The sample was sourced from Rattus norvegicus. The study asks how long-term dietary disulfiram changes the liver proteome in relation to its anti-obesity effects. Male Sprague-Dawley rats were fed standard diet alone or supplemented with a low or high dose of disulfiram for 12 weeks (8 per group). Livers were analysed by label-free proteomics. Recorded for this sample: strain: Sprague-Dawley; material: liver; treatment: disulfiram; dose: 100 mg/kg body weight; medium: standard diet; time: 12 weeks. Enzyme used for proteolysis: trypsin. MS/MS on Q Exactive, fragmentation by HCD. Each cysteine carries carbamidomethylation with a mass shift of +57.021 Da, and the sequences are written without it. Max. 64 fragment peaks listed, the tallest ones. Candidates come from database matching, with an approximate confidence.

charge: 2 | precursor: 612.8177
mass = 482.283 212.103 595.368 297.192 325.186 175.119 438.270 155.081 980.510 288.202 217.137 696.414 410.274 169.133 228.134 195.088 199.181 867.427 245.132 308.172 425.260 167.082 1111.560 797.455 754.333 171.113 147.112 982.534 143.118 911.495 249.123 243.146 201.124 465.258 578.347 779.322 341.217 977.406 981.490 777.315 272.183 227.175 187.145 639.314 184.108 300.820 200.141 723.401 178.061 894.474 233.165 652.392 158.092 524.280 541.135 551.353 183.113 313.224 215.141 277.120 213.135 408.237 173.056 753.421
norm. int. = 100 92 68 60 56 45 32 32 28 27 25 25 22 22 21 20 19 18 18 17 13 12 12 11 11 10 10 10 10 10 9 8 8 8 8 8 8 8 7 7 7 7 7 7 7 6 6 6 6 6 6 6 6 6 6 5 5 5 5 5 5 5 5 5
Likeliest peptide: IMLLDDFTTR (near certain, 99%)
Modified residues: none; Share of listed intensity explained: 16%; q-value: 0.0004; Protein: Syntaxin binding protein 3 (Stxbp3, Q99PV2); Measured neutral mass: 1223.621 Da; Residues whose order the peaks leave open: F7-T9
Fragment matches:
- 175.119: y1
- 524.280: y4
- 639.314: y5
- 754.333: y6
- 867.427: y7
- 980.510: y8
- 1111.560: y9
- 245.132: b2
- 158.092: y1-NH3
- 217.137: a2